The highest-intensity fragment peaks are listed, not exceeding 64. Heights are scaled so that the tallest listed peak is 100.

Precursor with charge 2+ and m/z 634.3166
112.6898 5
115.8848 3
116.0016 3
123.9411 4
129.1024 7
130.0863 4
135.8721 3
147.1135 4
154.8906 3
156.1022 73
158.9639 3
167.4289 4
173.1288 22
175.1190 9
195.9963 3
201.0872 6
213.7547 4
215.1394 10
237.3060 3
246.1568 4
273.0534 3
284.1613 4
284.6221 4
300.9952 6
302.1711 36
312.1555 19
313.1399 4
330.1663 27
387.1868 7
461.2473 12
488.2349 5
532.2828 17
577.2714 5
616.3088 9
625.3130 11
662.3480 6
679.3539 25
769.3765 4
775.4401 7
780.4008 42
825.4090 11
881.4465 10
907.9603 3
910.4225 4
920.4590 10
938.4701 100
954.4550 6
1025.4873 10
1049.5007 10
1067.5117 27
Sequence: K[Lactyl]EGTTFASQAR [highly likely]
Elemental formula: C53H86N16O20
Calculated mass: 1266.6204 Da
Mass error: -1.4 ppm
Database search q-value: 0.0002
Source protein: Apolipophorins (LOC113210405, A0A9C6UD72)
Residues whose order the peaks leave open: S8-Q9
Matched peaks:
938.4701  y9
780.4008  y7
302.1711  a2
1067.5117  y10
330.1663  b2
679.3539  y6
173.1288  a1
312.1555  b2-H2O
532.2828  y5
461.2473  y4
625.3130  parent-H2O(2+)
1049.5007  y10-H2O
881.4465  y8
920.4590  y9-H2O
175.1190  y1
387.1868  b3
488.2349  b4
246.1568  y2
313.1399  b2-NH3

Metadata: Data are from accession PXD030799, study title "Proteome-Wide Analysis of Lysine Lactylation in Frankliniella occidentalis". In terms of species, the sample is from Frankliniella sp. BIOUG14947-G11. Recorded for this sample: material: whole insect; extract: anti-lactyllysine immunoaffinity enrichment. Digestion of the proteins employed trypsin. Mass spectrometer: Q Exactive HF. Fragmentation method: HCD.